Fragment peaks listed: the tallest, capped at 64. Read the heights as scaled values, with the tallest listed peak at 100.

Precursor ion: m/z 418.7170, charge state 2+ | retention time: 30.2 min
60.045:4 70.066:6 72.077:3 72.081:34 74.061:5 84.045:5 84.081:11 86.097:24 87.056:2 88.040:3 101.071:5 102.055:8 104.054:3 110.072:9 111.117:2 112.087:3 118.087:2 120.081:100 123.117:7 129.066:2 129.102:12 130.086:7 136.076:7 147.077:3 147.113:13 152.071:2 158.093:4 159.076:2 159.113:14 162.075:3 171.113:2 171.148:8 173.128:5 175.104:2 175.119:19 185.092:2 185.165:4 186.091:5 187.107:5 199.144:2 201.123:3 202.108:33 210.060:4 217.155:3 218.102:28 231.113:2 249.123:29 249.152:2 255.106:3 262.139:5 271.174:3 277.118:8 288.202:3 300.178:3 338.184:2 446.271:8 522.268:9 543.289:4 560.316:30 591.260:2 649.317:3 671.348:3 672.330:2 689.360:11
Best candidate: FENGTLR
Chance of being right: 99%
Molecular formula: C36H57N11O12
Monoisotopic mass: 835.4188 Da
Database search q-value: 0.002
Neutral mass: 835.419 Da
Stretches of unproven order: G4-T5
Peak annotations: 74.061 imm. T, 84.045 imm. E-H2O, 86.097 imm. L/I, 87.056 imm. N, 102.055 imm. E, 112.087 imm. R-NH3, 120.081 imm. F, 158.093 y_1-NH3, 159.076 internal-GT, 175.119 y_1, 249.123 a_2, 271.174 y_2-NH3, 277.118 b_2, 288.202 y_2, 446.271 y_4, 543.289 y_5-NH3, 560.316 y_5, 671.348 y_6-H2O, 672.330 y_6-NH3, 689.360 y_6

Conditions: Species listed for the study: Caenorhabditis elegans and Homo sapiens. Enzymatic digestion was performed using trypsin. For these measurements the instrument was Q Exactive HF and fragmentation was done by HCD.